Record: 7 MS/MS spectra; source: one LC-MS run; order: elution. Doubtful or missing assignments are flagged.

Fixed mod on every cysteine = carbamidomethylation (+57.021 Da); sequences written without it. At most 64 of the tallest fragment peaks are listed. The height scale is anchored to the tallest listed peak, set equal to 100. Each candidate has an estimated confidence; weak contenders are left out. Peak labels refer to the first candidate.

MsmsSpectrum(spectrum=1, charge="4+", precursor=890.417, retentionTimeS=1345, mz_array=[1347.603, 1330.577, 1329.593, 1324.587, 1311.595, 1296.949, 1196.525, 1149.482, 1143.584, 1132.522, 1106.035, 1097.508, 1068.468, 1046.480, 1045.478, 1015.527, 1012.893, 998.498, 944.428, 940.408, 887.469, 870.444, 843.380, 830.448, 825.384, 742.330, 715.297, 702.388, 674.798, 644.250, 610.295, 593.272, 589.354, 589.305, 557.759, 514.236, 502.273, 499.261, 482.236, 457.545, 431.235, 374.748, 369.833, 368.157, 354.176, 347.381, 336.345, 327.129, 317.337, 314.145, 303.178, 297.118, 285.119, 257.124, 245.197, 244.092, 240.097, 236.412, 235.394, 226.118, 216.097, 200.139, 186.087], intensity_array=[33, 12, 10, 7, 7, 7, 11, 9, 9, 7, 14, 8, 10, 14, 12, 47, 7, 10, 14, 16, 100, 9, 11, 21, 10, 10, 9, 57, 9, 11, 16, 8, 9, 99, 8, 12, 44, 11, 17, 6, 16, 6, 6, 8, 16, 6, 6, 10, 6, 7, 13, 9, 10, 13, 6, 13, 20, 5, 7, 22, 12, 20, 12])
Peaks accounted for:
m/z 303.18: y2
m/z 431.24: y3
m/z 502.27: y4
m/z 589.31: y5
m/z 702.39: y6
m/z 830.45: y7
m/z 887.47: y8
m/z 1015.53: y9
m/z 1143.58: y10
m/z 1106.04: y19^2
m/z 200.14: b2
m/z 742.33: b7
m/z 843.38: b8
m/z 944.43: b9
m/z 1045.48: b10
m/z 1347.60: b13
m/z 870.44: y8-NH3
m/z 998.50: y9-NH3
m/z 499.26: y9-H2O^2
m/z 1097.51: y19-NH3^2
m/z 514.24: b10-H2O^2
m/z 557.76: b11-H2O^2
m/z 1329.59: b13-H2O
m/z 1330.58: b13-NH3
m/z 186.09: internal-QG
m/z 216.10: internal-SQ
m/z 226.12: internal-QP
m/z 244.09: internal-QD
m/z 257.12: internal-QQ
m/z 314.15: internal-QQG
m/z 327.13: internal-PND
m/z 354.18: internal-QPQ
m/z 482.24: internal-QPQQ
m/z 610.30: internal-PQQQQ
m/z 644.25: internal-PNDSET
m/z 1046.48: b10 13C
Likeliest peptide: AKPNDSETTTSSQPQQQQSQDQQQGQLSAQQR picked at isotope +1 [0.99]
Intensity explained: 77%
Source protein: Mitochondrial respiratory chain complexes assembly protein rca1-like protein (CTHT_0029080, G0S820)

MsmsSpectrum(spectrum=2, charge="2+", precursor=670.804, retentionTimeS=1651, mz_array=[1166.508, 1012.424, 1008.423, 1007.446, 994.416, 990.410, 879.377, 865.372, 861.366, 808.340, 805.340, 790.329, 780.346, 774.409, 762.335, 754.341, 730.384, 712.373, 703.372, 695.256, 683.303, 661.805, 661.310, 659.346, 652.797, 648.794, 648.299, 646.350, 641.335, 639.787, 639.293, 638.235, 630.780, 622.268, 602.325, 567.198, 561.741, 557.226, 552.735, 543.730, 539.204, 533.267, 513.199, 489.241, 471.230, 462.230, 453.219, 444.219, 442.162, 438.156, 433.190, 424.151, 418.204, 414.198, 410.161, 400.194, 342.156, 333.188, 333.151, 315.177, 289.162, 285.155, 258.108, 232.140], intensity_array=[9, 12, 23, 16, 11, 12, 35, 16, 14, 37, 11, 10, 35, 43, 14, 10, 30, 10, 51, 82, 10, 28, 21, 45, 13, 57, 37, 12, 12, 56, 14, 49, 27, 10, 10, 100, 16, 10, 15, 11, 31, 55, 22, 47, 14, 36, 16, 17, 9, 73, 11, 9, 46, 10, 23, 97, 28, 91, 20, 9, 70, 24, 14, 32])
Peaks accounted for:
m/z 232.14: y2
m/z 333.19: y3
m/z 462.23: y4
m/z 533.27: y5
m/z 646.35: y6
m/z 703.37: y7
m/z 774.41: y8
m/z 285.16: b3
m/z 438.16: b4
m/z 567.20: b5
m/z 638.24: b6
m/z 695.26: b7
m/z 808.34: b8
m/z 879.38: b9
m/z 1008.42: b10
m/z 315.18: y3-H2O
m/z 444.22: y4-H2O
m/z 790.33: b8-H2O
m/z 861.37: b9-H2O
m/z 990.41: b10-H2O
m/z 410.16: a4
m/z 539.20: a5
m/z 780.35: a8
m/z 258.11: internal-EAG
Likeliest peptide: GVQEEAGLAETGR + an aluminium ion in place of three protons (+23.958 Da) (site open) [0.90]
Source protein: ATP synthase subunit alpha (CTHT_0073120, G0SHR7)

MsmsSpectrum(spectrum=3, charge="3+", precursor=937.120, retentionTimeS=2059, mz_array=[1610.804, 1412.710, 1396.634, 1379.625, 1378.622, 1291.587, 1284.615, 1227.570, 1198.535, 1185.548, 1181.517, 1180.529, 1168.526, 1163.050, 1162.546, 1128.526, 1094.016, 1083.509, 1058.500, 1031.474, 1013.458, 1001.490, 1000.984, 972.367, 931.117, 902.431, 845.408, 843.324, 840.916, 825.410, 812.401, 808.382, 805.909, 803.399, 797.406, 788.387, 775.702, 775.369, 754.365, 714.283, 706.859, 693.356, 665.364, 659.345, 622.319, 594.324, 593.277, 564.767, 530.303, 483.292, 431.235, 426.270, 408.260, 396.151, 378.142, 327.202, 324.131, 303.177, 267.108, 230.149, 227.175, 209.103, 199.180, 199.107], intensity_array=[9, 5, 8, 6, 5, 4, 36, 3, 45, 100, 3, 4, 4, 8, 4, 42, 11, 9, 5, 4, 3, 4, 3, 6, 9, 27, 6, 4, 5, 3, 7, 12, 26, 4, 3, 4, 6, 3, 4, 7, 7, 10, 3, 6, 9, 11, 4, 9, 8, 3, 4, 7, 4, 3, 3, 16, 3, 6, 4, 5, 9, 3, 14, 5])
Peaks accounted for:
m/z 303.18: y3
m/z 431.24: y4
m/z 530.30: y5
m/z 659.35: y6
m/z 788.39: y7
m/z 845.41: y8
m/z 902.43: y9
m/z 1031.47: y10
m/z 1128.53: y11
m/z 564.77: y11^2
m/z 1185.55: y12
m/z 593.28: y12^2
m/z 1284.62: y13
m/z 1412.71: y14
m/z 706.86: y14^2
m/z 1610.80: y16
m/z 805.91: y16^2
m/z 1000.98: y19^2
m/z 1058.50: y20^2
m/z 1094.02: y21^2
m/z 1162.55: y22^2
m/z 1291.59: y24^2
m/z 227.18: b2
m/z 622.32: b5
m/z 693.36: b6
m/z 808.38: b7
m/z 1083.51: b9
m/z 1198.54: b10
m/z 1396.63: b12
m/z 812.40: b14^2
m/z 840.92: b15^2
m/z 1013.46: y10-H2O
m/z 1168.53: y12-NH3
m/z 1180.53: b10-H2O
m/z 1181.52: b10-NH3
m/z 1378.62: b12-H2O
m/z 803.40: b14-H2O^2
m/z 199.18: a2
m/z 594.32: a5
m/z 665.36: a6
m/z 931.12: p-NH3^3
m/z 199.11: internal-PT
m/z 209.10: internal-HA
m/z 230.15: internal-TK
m/z 267.11: internal-EH
m/z 324.13: internal-HAD
m/z 327.20: internal-PTK
m/z 378.14: internal-EEH-H2O
m/z 396.15: internal-EEH
m/z 426.27: internal-PTKV
m/z 483.29: internal-PTKVG
m/z 1001.49: y19^2 13C
m/z 1163.05: y22^2 13C
m/z 1379.63: b12-H2O 13C
Likeliest peptide: LLEEHADQFDPTKVGPEGGEEVQGAR picked at isotope +1 [0.99]
Intensity explained: 93%
Source protein: NADH-ubiquinone oxidoreductase-like protein (CTHT_0029890, G0S8H4)

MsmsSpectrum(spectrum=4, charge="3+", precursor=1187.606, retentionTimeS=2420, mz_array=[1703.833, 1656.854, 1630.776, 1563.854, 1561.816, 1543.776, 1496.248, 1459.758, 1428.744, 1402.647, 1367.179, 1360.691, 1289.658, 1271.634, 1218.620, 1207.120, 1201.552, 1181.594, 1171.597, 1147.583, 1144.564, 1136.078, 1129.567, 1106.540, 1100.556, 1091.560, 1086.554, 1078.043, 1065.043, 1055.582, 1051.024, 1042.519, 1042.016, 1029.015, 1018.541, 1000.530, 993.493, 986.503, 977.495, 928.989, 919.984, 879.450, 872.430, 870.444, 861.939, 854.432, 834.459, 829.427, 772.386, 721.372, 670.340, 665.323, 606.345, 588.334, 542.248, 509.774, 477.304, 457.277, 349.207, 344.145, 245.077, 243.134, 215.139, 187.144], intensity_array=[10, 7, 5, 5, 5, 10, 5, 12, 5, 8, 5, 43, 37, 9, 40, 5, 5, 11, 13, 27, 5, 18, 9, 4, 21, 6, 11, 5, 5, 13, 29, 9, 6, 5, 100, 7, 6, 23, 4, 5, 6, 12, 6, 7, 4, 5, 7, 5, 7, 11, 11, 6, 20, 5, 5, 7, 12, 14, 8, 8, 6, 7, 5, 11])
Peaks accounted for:
m/z 349.21: y3
m/z 477.30: y4
m/z 606.35: y5
m/z 721.37: y6
m/z 834.46: y7
m/z 1018.54: y9
m/z 509.77: y9^2
m/z 1147.58: y10
m/z 1218.62: y11
m/z 1289.66: y12
m/z 1360.69: y13
m/z 1459.76: y14
m/z 1703.83: y16
m/z 215.14: b2
m/z 457.28: b4
m/z 1055.58: b9
m/z 1428.74: b12
m/z 1543.78: b13
m/z 772.39: b13^2
m/z 1656.85: b14
m/z 879.45: b15^2
m/z 928.99: b16^2
m/z 986.50: b17^2
m/z 1051.02: b18^2
m/z 1100.56: b19^2
m/z 1136.08: b20^2
m/z 1171.60: b21^2
m/z 1207.12: b22^2
m/z 1271.63: b23^2
m/z 588.33: y5-H2O
m/z 1000.53: y9-H2O
m/z 1129.57: y10-H2O
m/z 870.44: b15-H2O^2
m/z 919.98: b16-H2O^2
m/z 977.50: b17-H2O^2
m/z 1042.02: b18-H2O^2
m/z 1042.52: b18-NH3^2
m/z 1091.56: b19-H2O^2
m/z 187.14: a2
m/z 1181.59: p-NH3^3
m/z 243.13: internal-IE
m/z 245.08: internal-ED
m/z 344.15: internal-VDE
m/z 542.25: internal-PSIDE
m/z 670.34: internal-PSIDEK
Likeliest peptide: TLKNIEEARPFEDLTVDEVAAAEPSIDEKTTK picked at isotope +1 [0.99]
Intensity explained: 86%
Source protein: ATP synthase subunit d, mitochondrial (CTHT_0014470, G0S1Q8)

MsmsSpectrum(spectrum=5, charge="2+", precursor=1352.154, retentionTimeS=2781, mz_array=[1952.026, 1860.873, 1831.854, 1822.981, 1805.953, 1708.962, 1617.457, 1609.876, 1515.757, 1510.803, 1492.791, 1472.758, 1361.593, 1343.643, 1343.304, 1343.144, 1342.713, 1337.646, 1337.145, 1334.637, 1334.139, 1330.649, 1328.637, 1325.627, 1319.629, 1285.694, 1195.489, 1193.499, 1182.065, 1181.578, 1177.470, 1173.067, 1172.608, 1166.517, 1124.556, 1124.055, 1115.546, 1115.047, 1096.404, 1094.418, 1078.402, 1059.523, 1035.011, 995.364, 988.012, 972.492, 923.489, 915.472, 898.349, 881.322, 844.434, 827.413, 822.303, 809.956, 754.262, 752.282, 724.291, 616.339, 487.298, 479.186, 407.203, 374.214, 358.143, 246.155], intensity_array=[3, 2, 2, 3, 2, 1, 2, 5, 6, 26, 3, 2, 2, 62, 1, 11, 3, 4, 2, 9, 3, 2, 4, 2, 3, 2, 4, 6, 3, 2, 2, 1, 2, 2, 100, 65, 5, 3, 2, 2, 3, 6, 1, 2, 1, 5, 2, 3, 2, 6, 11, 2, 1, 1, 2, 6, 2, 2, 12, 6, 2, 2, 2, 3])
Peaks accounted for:
m/z 246.16: y2
m/z 374.21: y3
m/z 487.30: y4
m/z 616.34: y5
m/z 844.43: y7
m/z 915.47: y8
m/z 972.49: y9
m/z 1059.52: y10
m/z 1172.61: y11
m/z 1285.69: y12
m/z 1342.71: y13
m/z 1510.80: y15
m/z 1609.88: y16
m/z 1822.98: y18
m/z 1952.03: y19
m/z 1181.58: y23^2
m/z 479.19: b4
m/z 752.28: b7
m/z 881.32: b8
m/z 995.36: b9
m/z 1193.50: b11
m/z 1361.59: b13
m/z 827.41: y7-NH3
m/z 1492.79: y15-H2O
m/z 1805.95: y18-NH3
m/z 724.29: a7
m/z 1343.14: p-H2O^2
m/z 1343.64: p-NH3^2
m/z 358.14: internal-PME
Likeliest peptide: NVQDGSEENVVPAGLISGAPMELQAR + a sodium ion in place of a proton (+21.982 Da) (site open) [0.90]
Source protein: NADH dehydrogenase [ubiquinone] iron-sulfur protein 4, mitochondrial (CTHT_0039340, G0S3Y7)

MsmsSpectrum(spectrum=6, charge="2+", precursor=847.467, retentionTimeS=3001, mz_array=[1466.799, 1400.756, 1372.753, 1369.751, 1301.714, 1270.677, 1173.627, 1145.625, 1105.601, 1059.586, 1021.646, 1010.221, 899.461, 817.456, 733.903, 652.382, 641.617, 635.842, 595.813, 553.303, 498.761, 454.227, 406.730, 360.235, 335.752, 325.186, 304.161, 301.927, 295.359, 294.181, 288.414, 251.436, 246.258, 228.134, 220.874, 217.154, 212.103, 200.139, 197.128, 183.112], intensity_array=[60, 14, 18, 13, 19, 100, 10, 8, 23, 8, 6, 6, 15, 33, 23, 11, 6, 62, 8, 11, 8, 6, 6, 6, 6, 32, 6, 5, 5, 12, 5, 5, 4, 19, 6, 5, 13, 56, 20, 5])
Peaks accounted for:
m/z 294.18: y2
m/z 1059.59: y9
m/z 1173.63: y10
m/z 1270.68: y11
m/z 635.84: y11^2
m/z 1369.75: y12
m/z 1466.80: y13
m/z 733.90: y13^2
m/z 228.13: b2
m/z 325.19: b3
m/z 899.46: b8
m/z 1400.76: b13
m/z 200.14: a2
m/z 1372.75: a13
m/z 197.13: internal-PV
m/z 212.10: internal-PN
Likeliest peptide: NLPVPNLEPPPPLKF plus a sodium ion in place of a proton (+21.982 Da), site not determined [0.90]
Source protein: NADH dehydrogenase [ubiquinone] 1 beta subcomplex subunit 9 (CTHT_0048190, G0SAY0)

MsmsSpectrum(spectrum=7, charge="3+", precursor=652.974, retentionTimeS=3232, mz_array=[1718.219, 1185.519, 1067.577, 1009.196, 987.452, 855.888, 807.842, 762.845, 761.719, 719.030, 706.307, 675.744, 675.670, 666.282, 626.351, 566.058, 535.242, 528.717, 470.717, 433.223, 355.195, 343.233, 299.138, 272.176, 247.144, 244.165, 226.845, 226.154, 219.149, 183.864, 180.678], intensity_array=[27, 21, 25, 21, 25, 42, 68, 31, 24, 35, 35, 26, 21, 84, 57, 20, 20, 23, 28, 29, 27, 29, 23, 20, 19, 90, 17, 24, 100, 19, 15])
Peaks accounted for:
m/z 244.17: y2
m/z 343.23: y3
m/z 626.35: y6
m/z 706.31: y13^2
m/z 762.85: y14^2
m/z 855.89: y15^2
m/z 247.14: b2
m/z 433.22: b3
m/z 226.15: y2-H2O
m/z 219.15: a2
Likeliest peptide: FVWLLGADEFDPADVPK and a calcium ion in place of two protons (+37.947 Da), position not fixed by the fragments [0.40] or none of these [0.60]

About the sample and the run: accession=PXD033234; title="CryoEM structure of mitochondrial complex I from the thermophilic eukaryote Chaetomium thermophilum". The analysed material came from Thermochaetoides thermophila. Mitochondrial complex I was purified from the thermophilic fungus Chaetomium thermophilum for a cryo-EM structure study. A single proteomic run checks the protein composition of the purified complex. Conditions of this sample: material: purified mitochondrial complex I. Proteolysis was carried out with trypsin. Instrument = Orbitrap Fusion Lumos; fragmentation = HCD.